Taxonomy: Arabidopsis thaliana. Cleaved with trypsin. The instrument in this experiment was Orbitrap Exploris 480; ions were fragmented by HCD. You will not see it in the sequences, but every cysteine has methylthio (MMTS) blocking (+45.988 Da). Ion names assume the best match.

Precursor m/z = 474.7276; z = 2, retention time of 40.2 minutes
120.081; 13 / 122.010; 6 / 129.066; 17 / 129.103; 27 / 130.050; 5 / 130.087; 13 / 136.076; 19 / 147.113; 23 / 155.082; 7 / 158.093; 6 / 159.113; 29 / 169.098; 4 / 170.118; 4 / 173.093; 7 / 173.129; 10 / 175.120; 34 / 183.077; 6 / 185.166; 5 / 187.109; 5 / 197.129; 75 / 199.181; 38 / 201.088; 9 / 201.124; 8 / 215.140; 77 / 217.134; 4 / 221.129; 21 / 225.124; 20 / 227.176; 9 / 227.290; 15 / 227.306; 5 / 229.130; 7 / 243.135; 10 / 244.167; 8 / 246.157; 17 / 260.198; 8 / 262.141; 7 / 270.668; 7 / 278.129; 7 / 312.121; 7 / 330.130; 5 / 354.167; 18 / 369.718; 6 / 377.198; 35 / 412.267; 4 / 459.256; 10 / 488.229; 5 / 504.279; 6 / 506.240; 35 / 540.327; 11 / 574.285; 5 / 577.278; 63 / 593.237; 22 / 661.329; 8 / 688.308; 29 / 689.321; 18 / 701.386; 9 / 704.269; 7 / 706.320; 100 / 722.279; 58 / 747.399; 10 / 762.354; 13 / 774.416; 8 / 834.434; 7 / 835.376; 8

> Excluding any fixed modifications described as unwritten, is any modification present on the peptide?
No, nothing to report.

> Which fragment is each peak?
175.12 → y1 +R
246.16 → y2 +A
377.20 → y3 +M
506.24 → y4 +E
577.28 → y5 +A
706.32 → y6 +E
243.14 → b2 +EI
158.09 → y1-17
229.13 → y2-17
488.23 → y4-18
688.31 → y6-18
225.12 → b2-18
354.17 → b3-18
215.14 → a2
173.09 → internal EA-28
183.08 → internal EA-18
201.09 → internal EA
312.12 → internal EAE-18
330.13 → internal EAE

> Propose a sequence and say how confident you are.
EIEAEMAR
How sure: firm

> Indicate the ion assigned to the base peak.
m/z 706.320 is labelled y6, which refers to the last 6 residues (EAEMAR), charge 1+.

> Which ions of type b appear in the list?
b2.